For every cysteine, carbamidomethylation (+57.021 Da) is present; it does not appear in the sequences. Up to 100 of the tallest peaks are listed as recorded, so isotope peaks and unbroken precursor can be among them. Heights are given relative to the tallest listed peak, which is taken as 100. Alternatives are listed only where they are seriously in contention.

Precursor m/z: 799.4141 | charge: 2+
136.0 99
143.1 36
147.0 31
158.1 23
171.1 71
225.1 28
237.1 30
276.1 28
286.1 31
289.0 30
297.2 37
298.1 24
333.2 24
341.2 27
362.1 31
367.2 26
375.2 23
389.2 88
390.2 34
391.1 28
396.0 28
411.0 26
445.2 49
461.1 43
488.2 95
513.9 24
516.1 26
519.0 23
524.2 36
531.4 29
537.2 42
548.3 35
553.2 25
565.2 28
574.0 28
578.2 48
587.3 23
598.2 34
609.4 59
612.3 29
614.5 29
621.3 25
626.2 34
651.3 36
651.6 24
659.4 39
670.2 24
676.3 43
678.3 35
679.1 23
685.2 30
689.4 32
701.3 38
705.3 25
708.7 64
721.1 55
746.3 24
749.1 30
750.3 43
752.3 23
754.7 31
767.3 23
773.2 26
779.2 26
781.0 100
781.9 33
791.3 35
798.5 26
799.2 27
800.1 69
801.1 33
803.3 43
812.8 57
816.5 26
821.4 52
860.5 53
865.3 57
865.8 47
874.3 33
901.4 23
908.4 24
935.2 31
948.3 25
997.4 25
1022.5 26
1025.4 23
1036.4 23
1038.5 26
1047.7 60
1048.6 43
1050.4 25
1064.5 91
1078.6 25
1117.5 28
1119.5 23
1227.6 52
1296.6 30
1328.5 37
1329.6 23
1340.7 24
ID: VAVTYGADAVYVGGQK, probability 0.99
Modifications: none
Formula: C72H112N18O23
Error: -0.7 ppm
Matched intensity: 22%
Backbone bonds with an ion: 9 of 15
Source protein: Peptidase U32 (Tery_4499, Q10W89)
Protein positions: 18-33
Taxon: Trichodesmium erythraeum
Observed mass: 1596.814 Da
Order not shown by the fragments: V1-A2, G6-D8, A9-V10, G13-Q15
Explained peaks: imm(Y) at 136.0, y5 at 488.2, y11 at 1064.5, y4 at 389.2, b2 at 171.1, y8 at 821.4, y12 at 1227.6, y7 or y15++ at 750.3, y13 at 1328.5, y6 at 651.3, a2 at 143.1, y1 at 147.0, y12++ at 614.5, y13 13C at 1329.6

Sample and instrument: The sample derives from Trichodesmium erythraeum IMS101. Sample conditions: strain: IMS101. Digestion of the proteins employed trypsin. Instrument: Orbitrap Fusion. MS2 resolution: low (0.5 m/z tolerance).